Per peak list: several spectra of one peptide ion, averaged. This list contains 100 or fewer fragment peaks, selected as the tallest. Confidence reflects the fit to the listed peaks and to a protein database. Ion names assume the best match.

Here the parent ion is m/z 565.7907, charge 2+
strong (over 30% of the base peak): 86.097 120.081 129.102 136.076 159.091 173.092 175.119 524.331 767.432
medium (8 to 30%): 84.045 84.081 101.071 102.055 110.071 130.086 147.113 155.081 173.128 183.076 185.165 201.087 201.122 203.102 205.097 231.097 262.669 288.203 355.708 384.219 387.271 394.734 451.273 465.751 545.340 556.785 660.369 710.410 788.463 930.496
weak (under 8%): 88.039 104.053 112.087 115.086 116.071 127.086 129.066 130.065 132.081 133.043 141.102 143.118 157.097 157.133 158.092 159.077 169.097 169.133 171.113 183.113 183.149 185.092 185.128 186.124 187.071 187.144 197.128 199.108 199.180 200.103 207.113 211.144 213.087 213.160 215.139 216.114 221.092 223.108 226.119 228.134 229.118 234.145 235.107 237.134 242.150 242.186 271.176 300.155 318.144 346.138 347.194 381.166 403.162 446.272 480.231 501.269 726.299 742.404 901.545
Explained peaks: 175.119: y1 +R | 288.203: y2 +I | 387.271: y3 +V | 524.331: y4 +H | 262.669: y4(2+) | 710.410: y5 +W | 355.708: y5(2+) | 767.432: y6 +G | 384.219: y6(2+) | 930.496: y7 +Y | 465.751: y7(2+) | 501.269: y8(2+) +A | 201.087: b2 +EA | 158.092: y1-NH3 | 271.176: y2-NH3 | 347.194: y5-NH3(2+) | 183.076: b2-H2O | 346.138: b3-H2O | 403.162: b4-H2O | 726.299: b6-H2O | 102.055: a1 | 173.092: a2 | 556.785: precursor-H2O(2+) | 185.165: internal-VI-CO | 207.113: internal-AY-CO | 213.160: internal-VI | 221.092: internal-YG | 235.107: internal-AY | 237.134: internal-HV | 381.166: internal-GWH | 480.231: internal-GWHV | 84.045: immonium E-H2O | 86.097: immonium L/I | 110.071: immonium H | 112.087: immonium R-NH3 | 136.076: immonium Y | 159.091: immonium W
Peptide call: EAYGWHVIR, 99%
Mods: none; Molecular formula: C53H75N15O13; Bond coverage: 8 of 8

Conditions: The sample analysed here came from Escherichia coli. Dissociation method: HCD.